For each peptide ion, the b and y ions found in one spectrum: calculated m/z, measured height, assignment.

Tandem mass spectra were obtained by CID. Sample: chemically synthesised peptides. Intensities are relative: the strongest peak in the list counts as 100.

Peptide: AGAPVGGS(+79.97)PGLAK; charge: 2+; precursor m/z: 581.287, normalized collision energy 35
200.103 5 b3+
218.150 2 y2+
297.156 1 b4+
396.224 7 b5+
433.213 18 y9++
453.246 5 b6+
481.739 100 y10++
485.308 7 y5+
517.258 12 y11++
545.768 2 y12++
652.307 2 y6+
709.328 5 y7+
766.349 15 y8+
865.418 3 y9+
944.424 1 b11+
962.471 4 y10+
1015.461 1 b12+

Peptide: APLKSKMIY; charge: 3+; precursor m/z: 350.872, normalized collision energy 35
169.097 4 b2+
182.081 14 y1+
295.165 1 y2+
321.170 6 y5++
378.725 2 b7++
385.217 1 y6++
410.276 2 b4+
426.206 2 y3+
435.267 20 b8++
441.760 20 y7++
490.286 100 y8++
641.333 2 y5+

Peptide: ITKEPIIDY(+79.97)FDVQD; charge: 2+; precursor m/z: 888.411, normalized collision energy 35
262.103 1 y2+
361.172 9 y3+
472.277 17 b4+
476.199 2 y4+
569.329 6 b5+
577.281 5 b9++
623.267 7 y5+
682.413 27 b6+
708.328 14 b11++
757.863 62 b12++
781.345 28 y12++
795.497 75 b7+
821.892 100 b13++
831.869 23 y13++
866.297 84 y6+
910.524 25 b8+
981.324 34 y7+
1094.408 31 y8+
1153.554 18 b9+
1207.492 7 y9+
1300.622 7 b10+
1304.545 23 y10+
1415.649 24 b11+
1433.587 8 y11+
1514.718 60 b12+
1561.682 3 y12+

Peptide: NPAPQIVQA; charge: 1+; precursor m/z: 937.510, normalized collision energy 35
508.251 4 b5+
621.336 21 b6+
655.377 100 y6+
720.404 49 b7+
726.414 31 y7+
823.467 33 y8+
848.462 37 b8+

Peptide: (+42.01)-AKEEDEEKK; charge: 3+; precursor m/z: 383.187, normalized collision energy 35
138.108 7 y2++
147.113 7 y1+
186.100 2 b3++
202.629 11 y3++
242.150 19 b2+
250.621 4 b4++
267.150 17 y4++
275.208 12 y2+
308.135 6 b5++
324.664 27 y5++
371.193 100 b3+
372.656 80 b6++
389.185 5 y6++
404.250 25 y3+
437.177 27 b7++
453.706 63 y7++
500.235 25 b4+
501.225 21 b8++
517.754 48 y8++
533.293 10 y4+
615.262 25 b5+
648.320 4 y5+
744.305 2 b6+
873.347 3 b7+

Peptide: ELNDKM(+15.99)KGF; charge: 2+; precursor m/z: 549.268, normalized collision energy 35
166.086 13 y1+
223.108 13 y2+
243.134 13 b2+
313.670 7 y5++
351.203 20 y3+
357.177 13 b3+
428.205 73 y7++
438.218 27 b7++
466.729 100 b8++
472.204 20 b4+
484.747 40 y8++
498.238 13 y4+
626.333 20 y5+
741.360 33 y6+
855.403 20 y7+
875.429 7 b7+
968.487 13 y8+

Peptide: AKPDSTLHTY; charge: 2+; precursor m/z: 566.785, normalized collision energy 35
200.139 18 b2+
283.129 5 y2+
412.219 3 b4+
420.188 3 y3+
425.725 3 b8++
467.219 26 y8++
476.248 15 b9++
531.267 2 y9++
713.383 2 b7+
721.352 5 y6+
836.378 2 y7+
850.442 7 b8+
933.431 100 y8+

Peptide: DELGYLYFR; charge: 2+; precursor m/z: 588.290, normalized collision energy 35
175.119 4 y1+
245.077 35 b2+
322.187 22 y2+
358.161 13 b3+
381.203 1 y5++
415.182 14 b4+
466.255 22 y7++
485.251 51 y3+
530.777 7 y8++
578.246 19 b5+
598.335 63 y4+
691.330 28 b6+
761.398 42 y5+
818.420 100 y6+
854.393 17 b7+
931.504 48 y7+
1001.461 7 b8+

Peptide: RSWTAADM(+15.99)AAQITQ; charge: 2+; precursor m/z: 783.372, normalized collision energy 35
244.140 10 b2+
248.124 20 y2+
361.208 10 y3+
430.220 5 b3+
468.206 5 b8++
489.267 19 y4+
503.724 14 b9++
531.267 13 b4+
539.243 7 b10++
560.304 10 y5+
602.305 18 b5+
603.272 25 b11++
631.341 18 y6+
659.814 58 b12++
673.342 19 b6+
710.338 100 b13++
788.369 5 b7+
893.403 13 y8+
935.404 21 b8+
964.440 15 y9+
1006.441 18 b9+
1035.478 12 y10+
1077.478 43 b10+
1136.525 8 y11+
1205.537 50 b11+
1318.621 92 b12+
1322.604 20 y12+
1419.669 25 b13+

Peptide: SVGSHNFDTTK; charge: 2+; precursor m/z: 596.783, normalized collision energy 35
187.108 3 b2+
244.129 1 b3+
248.160 2 y2+
331.161 2 b4+
349.208 20 y3+
422.683 2 b8++
431.706 19 y7++
464.235 6 y4+
468.220 5 b5+
475.222 10 y8++
503.733 100 y9++
523.731 1 b10++
553.267 6 y10++
582.263 5 b6+
611.304 6 y5+
725.346 20 y6+
729.331 3 b7+
844.358 21 b8+
862.405 13 y7+
945.406 3 b9+
949.437 3 y8+
1006.459 24 y9+
1046.454 6 b10+

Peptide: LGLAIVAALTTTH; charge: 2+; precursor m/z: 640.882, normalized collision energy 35
257.124 6 y2+
284.197 7 b3+
322.174 2 y6++
355.234 26 b4+
358.172 35 y3+
407.227 1 y8++
459.220 80 y4+
468.318 55 b5+
499.287 7 y10++
555.830 25 y11++
567.386 91 b6+
572.304 52 y5+
584.340 31 y12++
709.461 46 b8+
714.378 64 y7+
813.446 100 y8+
822.545 55 b9+
923.592 30 b10+
926.531 34 y9+
997.568 12 y10+
1024.640 2 b11+
1125.688 1 b12+